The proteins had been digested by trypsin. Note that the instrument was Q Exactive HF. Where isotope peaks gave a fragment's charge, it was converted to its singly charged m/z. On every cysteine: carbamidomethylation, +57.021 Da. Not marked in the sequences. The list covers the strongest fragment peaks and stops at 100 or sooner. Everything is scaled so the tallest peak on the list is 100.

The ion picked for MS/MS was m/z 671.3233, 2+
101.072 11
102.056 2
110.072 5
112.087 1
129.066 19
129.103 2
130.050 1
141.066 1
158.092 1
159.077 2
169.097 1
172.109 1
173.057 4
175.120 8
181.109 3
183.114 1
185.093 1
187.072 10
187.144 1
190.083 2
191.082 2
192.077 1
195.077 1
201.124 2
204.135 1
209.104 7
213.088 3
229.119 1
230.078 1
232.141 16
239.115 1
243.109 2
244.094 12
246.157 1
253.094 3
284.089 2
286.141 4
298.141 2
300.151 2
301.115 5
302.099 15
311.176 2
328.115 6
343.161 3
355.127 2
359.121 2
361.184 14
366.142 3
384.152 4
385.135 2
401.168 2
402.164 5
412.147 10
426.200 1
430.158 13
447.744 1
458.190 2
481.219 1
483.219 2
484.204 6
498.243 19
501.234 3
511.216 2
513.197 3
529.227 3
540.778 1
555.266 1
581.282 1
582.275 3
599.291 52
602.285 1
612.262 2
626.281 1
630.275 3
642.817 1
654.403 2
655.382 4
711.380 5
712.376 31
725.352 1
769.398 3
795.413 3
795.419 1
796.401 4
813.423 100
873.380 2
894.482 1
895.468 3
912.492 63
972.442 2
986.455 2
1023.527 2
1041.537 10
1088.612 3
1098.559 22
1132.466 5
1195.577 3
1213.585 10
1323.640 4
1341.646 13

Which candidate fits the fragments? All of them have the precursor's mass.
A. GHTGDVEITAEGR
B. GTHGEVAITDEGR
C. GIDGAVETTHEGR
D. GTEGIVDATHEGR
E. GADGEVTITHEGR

Pick E, GADGEVTITHEGR.

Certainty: 99%
Explained peaks: 101.072 = a2 | 102.056 = immonium E | 110.072 = immonium H | 112.087 = immonium R-NH3 | 129.066 = b2 | 158.092 = y1-NH3 | 159.077 = AD-CO internal | 173.057 = DG internal | 175.120 = y1 | 183.114 = VT-H2O internal | 187.072 = AD internal | 201.124 = VT internal | 229.119 = EV internal | 232.141 = y2 | 239.115 = TH internal | 244.094 = b3 | 284.089 = DGE-H2O internal | 286.141 = GEV internal | 301.115 = b4 | 302.099 = DGE internal | 361.184 = y3 | 401.168 = DGEV internal | 402.164 = a5 | 412.147 = b5-H2O | 430.158 = b5 | 447.744 = y8-H2O²⁺ | 481.219 = y4-NH3 | 498.243 = y4 | 501.234 = a6 | 511.216 = b6-H2O | 529.227 = b6 | 540.778 = y10-H2O²⁺ | 581.282 = y5-H2O | 599.291 = y5 | 612.262 = b7-H2O | 630.275 = b7 | 642.817 = y12²⁺ | 712.376 = y6 | 725.352 = b8-H2O | 795.413 = y7-H2O | 796.401 = y7-NH3 | 813.423 = y7 | 894.482 = y8-H2O | 895.468 = y8-NH3 | 912.492 = y8 | 1023.527 = y9-H2O | 1041.537 = y9 | 1098.559 = y10 | 1195.577 = y11-H2O | 1213.585 = y11 | 1341.646 = p